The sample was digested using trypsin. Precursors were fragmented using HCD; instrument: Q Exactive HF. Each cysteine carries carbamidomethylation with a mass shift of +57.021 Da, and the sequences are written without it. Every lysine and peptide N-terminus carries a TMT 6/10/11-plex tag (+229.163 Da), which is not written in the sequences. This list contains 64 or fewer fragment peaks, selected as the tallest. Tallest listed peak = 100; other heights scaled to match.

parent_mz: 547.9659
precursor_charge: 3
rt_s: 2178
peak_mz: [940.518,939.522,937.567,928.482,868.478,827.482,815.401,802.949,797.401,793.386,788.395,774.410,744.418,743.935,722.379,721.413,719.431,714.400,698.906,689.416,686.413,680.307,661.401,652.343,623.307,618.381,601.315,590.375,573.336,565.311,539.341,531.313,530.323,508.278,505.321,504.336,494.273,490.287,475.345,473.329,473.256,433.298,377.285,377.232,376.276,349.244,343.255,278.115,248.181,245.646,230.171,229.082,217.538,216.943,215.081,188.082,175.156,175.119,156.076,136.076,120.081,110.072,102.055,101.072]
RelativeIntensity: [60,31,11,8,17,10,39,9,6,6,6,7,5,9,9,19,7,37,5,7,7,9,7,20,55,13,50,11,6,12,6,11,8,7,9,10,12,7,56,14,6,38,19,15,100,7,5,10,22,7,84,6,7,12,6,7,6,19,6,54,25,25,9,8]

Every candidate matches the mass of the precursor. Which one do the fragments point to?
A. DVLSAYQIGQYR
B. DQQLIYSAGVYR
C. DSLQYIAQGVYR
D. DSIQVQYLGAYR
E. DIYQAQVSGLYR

B, peptide DQQLIYSAGVYR. b and y ions matched to peaks: 1 for A, 10 for B, 2 for C, 1 for D and 2 for E.

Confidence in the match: very high
Interpreted peaks: immonium Q at 101.072; immonium Y at 136.076; y1 at 175.119; tag ion at 230.171; b2 at 473.256; y4 at 494.273; y5 at 565.311; b3 at 601.315; y6 at 652.343; b4 at 714.400; y7-H2O at 797.401; y7 at 815.401; b5 at 827.482; y8 at 928.482